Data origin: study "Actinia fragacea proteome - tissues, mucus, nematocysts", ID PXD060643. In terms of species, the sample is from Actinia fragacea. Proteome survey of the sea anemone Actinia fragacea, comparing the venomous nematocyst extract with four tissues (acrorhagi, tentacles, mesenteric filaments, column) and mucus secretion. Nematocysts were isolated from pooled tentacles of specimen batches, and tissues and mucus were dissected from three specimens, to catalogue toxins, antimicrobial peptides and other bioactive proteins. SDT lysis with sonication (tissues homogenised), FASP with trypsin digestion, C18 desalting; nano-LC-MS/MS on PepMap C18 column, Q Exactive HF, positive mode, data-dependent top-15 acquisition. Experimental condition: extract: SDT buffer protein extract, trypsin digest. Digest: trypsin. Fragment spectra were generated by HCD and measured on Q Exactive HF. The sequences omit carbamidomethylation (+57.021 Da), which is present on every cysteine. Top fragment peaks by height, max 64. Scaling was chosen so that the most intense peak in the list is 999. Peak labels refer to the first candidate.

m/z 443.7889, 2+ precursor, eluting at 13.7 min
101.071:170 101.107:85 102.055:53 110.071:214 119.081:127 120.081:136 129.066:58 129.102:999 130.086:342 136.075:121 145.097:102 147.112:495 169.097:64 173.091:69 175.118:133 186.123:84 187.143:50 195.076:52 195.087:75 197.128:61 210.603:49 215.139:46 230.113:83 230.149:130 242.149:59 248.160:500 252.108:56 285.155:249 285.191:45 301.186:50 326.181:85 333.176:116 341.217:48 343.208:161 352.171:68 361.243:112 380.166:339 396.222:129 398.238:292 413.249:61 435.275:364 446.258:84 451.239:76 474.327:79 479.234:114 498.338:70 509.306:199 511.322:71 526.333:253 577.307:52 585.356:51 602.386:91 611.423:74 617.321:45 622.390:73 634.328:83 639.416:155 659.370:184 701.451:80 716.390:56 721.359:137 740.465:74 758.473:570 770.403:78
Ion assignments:
| m/z | ion |
|---|---|
| 147.112 | y1 +K |
| 248.160 | y2 +T |
| 361.243 | y3 +I |
| 474.327 | y4 +L |
| 602.386 | y5 +Q |
| 701.451 | y6 +V |
| 758.473 | y7 +G |
| 186.123 | b2 +KG |
| 285.191 | b3 +V |
| 413.249 | b4 +Q |
| 526.333 | b5 +L |
| 639.416 | b6 +I |
| 740.465 | b7 +T |
| 129.102 | y1-H2O |
| 130.086 | y1-NH3 |
| 230.149 | y2-H2O |
| 585.356 | y5-NH3 |
| 169.097 | b2-NH3 |
| 396.222 | b4-NH3 |
| 509.306 | b5-NH3 |
| 622.390 | b6-NH3 |
| 101.107 | a1 |
| 498.338 | a5 |
| 611.423 | a6 |
| 435.275 | parent-NH3(2+) |
| 187.143 | int(IT-CO) |
| 197.128 | int(IT-H2O) |
| 215.139 | int(IT) |
| 242.149 | int(QL) |
| 285.155 | int(GVQ) |
| 341.217 | int(VQL) |
| 398.238 | int(GVQL) |
| 101.071 | Imm-Q |
Assignment: KGVQLITK
Estimated confidence: 99%
Also possible: -
Mods: none | Molecular formula: C40H75N11O11 | Matched intensity: 66% | From protein: Band 4.1-like protein 1 (LOC116288924, A0A6P8HGD4) | Order taken from the database: none